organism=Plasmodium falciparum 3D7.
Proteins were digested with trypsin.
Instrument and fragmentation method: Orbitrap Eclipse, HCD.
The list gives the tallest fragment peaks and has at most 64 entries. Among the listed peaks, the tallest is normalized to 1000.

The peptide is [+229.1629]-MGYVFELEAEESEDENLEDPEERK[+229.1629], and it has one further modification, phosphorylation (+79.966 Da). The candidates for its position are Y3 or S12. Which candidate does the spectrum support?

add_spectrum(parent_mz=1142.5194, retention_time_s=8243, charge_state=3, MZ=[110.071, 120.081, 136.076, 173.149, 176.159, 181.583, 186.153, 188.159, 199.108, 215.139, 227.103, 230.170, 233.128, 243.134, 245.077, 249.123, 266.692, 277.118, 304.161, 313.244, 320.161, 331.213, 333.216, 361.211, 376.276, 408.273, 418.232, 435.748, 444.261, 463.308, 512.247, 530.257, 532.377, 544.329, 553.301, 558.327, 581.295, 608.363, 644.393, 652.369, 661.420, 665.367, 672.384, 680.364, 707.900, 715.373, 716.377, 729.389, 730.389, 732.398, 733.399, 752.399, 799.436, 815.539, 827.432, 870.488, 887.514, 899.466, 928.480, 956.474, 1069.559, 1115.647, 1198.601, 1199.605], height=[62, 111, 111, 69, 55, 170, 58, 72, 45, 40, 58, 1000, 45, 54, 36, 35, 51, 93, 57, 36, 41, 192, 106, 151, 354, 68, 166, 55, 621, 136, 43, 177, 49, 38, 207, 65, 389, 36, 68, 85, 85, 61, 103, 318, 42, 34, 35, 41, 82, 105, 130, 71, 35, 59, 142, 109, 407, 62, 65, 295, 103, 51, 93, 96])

Site assignment: S12 ([+229.1629]-MGYVFELEAEES[+79.9663]EDENLEDPEERK[+229.1629]). ion(s): b3 at 581.295, b4 at 680.364 and b6 at 956.474 | fits: S12 | does not fit: Y3.

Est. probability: 0.99
Peak annotations: [(120.081, "immonium F"), (136.076, "immonium Y"), (199.108, "int. PE-28"), (215.139, "int. EL-28"), (227.103, "int. PE"), (230.170, "tag ion"), (243.134, "int. EL"), (245.077, "int. ED"), (249.123, "int. FE-28"), (266.692, "y2^2"), (277.118, "int. FE"), (320.161, "int. GYV"), (331.213, "y3^2"), (333.216, "a1"), (361.211, "b1"), (376.276, "y1"), (418.232, "b2"), (435.748, "y5-17^2"), (444.261, "y5^2"), (512.247, "int. PEER"), (532.377, "y2"), (553.301, "a3"), (581.295, "b3"), (644.393, "y3-17"), (652.369, "a4"), (661.420, "y3"), (680.364, "b4"), (799.436, "a5"), (827.432, "b5"), (870.488, "y5-17"), (887.514, "y5"), (928.480, "a6"), (956.474, "b6"), (1069.559, "b7"), (1198.601, "b8"), (1199.605, "b8 isotope")]